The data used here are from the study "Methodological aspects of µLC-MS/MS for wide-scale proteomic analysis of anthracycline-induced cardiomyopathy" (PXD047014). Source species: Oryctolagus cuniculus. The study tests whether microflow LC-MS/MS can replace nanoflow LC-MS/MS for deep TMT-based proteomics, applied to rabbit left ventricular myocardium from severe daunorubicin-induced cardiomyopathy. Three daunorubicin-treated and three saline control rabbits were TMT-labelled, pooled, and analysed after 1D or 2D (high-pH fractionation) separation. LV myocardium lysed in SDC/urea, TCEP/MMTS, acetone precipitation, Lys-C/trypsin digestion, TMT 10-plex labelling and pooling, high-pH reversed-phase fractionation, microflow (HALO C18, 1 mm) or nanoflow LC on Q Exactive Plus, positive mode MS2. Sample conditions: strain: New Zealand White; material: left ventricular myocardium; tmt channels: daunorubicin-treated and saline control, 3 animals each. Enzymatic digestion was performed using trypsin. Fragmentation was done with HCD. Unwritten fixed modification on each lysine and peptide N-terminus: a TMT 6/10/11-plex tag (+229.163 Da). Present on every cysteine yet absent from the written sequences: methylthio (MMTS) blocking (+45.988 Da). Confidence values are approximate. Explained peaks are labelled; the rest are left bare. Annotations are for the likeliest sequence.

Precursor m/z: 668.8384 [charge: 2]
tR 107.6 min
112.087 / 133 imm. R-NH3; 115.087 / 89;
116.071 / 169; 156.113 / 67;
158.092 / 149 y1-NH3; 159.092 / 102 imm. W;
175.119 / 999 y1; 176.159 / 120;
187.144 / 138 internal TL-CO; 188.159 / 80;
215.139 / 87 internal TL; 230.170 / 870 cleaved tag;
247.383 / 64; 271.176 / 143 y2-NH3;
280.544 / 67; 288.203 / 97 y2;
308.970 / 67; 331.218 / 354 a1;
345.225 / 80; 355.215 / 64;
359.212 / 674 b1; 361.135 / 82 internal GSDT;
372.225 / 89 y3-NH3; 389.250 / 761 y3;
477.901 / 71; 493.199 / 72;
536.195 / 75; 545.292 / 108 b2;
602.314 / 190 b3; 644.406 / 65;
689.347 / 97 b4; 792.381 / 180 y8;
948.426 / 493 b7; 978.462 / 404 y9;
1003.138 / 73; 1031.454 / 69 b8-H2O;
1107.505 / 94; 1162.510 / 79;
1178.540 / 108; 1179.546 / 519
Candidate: EWGSGSDTLR
Certainty: very strong
Mods: only the fixed ones
Calculated mass: 1335.6622 Da
Precursor error: +0.0 ppm
Cleavages seen: 7 of 9
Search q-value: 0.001
Neutral mass: 1335.662 Da
Stretches of unproven order: G5-D7